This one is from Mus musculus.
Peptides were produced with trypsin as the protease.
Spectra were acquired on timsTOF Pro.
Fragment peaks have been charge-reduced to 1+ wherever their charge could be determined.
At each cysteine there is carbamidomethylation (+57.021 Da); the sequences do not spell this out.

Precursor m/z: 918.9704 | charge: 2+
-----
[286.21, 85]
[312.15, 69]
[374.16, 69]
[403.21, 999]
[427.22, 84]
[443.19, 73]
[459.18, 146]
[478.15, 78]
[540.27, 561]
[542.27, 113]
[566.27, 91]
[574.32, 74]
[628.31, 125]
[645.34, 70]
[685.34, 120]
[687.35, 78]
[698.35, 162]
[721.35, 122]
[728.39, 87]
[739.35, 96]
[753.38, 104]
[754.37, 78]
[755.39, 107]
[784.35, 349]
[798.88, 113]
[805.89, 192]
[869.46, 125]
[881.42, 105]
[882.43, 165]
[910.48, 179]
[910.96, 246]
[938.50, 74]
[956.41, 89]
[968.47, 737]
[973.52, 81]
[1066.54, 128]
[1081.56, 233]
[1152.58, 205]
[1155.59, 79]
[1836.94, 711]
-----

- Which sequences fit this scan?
    ILSENQALSQNVHPMR (prob. 0.99)

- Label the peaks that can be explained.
  - 403.21: y3 +PMR
- 540.27: y4 +H
- 753.38: y6 +NV
- 881.42: y7 +Q
- 968.47: y8 +S
- 1081.56: y9 +L
- 1152.58: y10 +A
- 805.89: y14++
- 685.34: b6
- 869.46: b8 +AL
- 739.35: b7-NH3
- 938.50: b9-H2O
- 1066.54: b10-H2O
- 286.21: a3
- 910.48: precursor-NH3++
- 443.19: ENQA internal
- 459.18: SENQ internal

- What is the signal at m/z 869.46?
  That peak, m/z 869.46, is b8: the first 8 residues (ILSENQAL), charge 1+.

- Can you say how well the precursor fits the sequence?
  Theoretical m/z 918.9729; mass error -2.7 ppm.

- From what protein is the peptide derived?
  Cilia- and flagella-associated protein 53 (Cfap53, Q9D439), residues 490 to 505.